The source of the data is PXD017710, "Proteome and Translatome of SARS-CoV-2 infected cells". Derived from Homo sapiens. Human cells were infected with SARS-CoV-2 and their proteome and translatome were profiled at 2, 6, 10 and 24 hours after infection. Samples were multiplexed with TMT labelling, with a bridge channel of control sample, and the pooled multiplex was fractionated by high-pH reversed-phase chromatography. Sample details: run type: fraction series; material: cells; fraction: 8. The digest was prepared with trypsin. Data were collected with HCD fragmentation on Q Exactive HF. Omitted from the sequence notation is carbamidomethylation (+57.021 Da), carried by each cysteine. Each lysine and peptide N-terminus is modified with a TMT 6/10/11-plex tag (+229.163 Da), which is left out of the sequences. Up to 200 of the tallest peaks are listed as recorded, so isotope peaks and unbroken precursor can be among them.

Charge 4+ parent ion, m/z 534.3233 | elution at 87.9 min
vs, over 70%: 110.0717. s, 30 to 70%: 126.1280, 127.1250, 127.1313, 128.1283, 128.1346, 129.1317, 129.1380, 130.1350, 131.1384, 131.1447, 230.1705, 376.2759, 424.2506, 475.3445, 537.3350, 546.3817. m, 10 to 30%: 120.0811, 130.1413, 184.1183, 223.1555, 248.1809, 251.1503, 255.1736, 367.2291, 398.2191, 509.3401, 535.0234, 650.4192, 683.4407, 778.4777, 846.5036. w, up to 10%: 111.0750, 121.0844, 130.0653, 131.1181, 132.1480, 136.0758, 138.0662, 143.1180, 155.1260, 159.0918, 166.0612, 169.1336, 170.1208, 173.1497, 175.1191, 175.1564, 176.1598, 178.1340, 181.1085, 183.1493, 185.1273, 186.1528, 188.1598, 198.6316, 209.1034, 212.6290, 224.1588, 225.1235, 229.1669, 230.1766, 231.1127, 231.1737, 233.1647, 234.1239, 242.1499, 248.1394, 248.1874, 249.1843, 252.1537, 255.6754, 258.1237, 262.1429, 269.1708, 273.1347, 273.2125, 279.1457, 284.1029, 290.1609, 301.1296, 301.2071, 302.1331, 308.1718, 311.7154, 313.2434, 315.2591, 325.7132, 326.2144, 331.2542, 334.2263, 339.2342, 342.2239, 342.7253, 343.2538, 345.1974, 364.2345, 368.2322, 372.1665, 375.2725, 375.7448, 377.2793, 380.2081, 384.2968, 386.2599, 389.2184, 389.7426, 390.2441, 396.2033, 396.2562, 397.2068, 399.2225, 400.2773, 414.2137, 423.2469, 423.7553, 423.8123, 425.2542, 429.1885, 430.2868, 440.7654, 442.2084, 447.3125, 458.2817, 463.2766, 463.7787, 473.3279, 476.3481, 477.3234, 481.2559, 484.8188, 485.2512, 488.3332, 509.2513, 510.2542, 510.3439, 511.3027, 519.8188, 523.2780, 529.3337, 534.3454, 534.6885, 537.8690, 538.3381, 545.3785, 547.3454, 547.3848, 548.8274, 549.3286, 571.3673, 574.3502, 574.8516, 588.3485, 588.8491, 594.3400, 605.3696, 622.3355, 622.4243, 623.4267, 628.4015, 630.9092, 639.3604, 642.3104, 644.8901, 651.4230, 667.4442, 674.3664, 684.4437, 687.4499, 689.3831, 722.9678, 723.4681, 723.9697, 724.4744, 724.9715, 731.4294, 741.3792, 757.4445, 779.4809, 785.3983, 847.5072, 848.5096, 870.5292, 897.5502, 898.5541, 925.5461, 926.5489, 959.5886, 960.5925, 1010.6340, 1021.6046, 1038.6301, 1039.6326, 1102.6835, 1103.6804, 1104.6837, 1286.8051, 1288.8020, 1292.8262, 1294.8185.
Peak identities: imm. H at 110.0717, imm. H+i at 111.0750, imm. F at 120.0811, imm. F+i at 121.0844, reporter ion at 126.1280, reporter ion at 127.1250, reporter ion at 127.1313, reporter ion at 128.1283, reporter ion at 128.1346, reporter ion at 129.1317, reporter ion at 129.1380, reporter ion at 130.1350, reporter ion at 130.1413, reporter ion at 131.1384, reporter ion at 131.1447, reporter ion+i at 132.1480, imm. Y at 136.0758, int(HA-CO) at 181.1085, b1(2+) at 184.1183, int(HA) at 209.1034, b2(2+) at 212.6290, int(LH-CO) at 223.1555, int(LH-CO)+i at 224.1588, cleaved tag at 230.1705, cleaved tag+i at 231.1737, int(LQ) at 242.1499, int(LH) at 251.1503, int(LH)+i at 252.1537, b3(2+) at 269.1708, int(YH-CO) at 273.1347, int(YH) at 301.1296, int(YH)+i at 302.1331, int(HAV) at 308.1718, b4(2+) at 325.7132, b4(2+)+i at 326.2144, a1 at 339.2342, y4(2+) at 342.2239, y4(2+)+i at 342.7253, int(LHI) at 364.2345, b1 at 367.2291, b1+i at 368.2322, int(YHA) at 372.1665, y1 at 376.2759, y1+i at 377.2793, int(LQF) at 389.2184, b5(2+) at 389.7426, b5(2+)+i at 390.2441, a2 at 396.2562, int(FLH) at 398.2191, int(FLH)+i at 399.2225, int(HIY) at 414.2137, y5(2+) at 423.7553, b2 at 424.2506, b2+i at 425.2542, b6(2+) at 463.2766, b6(2+)+i at 463.7787, y2 at 475.3445, y2+i at 476.3481, int(IYHA) at 485.2512, a3 at 509.3401, a3+i at 510.3439, b7-NH3(2+) at 511.3027, b7(2+) at 519.8188, b3 at 537.3350, b3+i at 538.3381, y3 at 546.3817, y3+i at 547.3848, y7(2+) at 548.8274, y7(2+)+i at 549.3286, b8(2+) at 588.3485, b8(2+)+i at 588.8491, y8(2+) at 605.3696, a4 at 622.4243, a4+i at 623.4267, b9(2+) at 644.8901, b4 at 650.4192, b4+i at 651.4230, y4 at 683.4407, y4+i at 684.4437, b5 at 778.4777, b5+i at 779.4809, y5 at 846.5036, y5+i at 847.5072, y5+2i at 848.5096, a6 at 897.5502, a6+i at 898.5541, b6 at 925.5461, b6+i at 926.5489, y6 at 959.5886, y6+i at 960.5925, a7 at 1010.6340, b7-NH3 at 1021.6046, b7 at 1038.6301, b7+i at 1039.6326
Interpretation: HGILQFLHIYHAVK
Conf.: confident
PTMs: only the fixed ones; Chemical formula: C97[13C]8H162N24[15N]2O21; Monoisotopic mass: 2133.2617 Da; Precursor error: +1.1 ppm; Backbone bonds with an ion: 13 of 13; Stretches of unproven order: none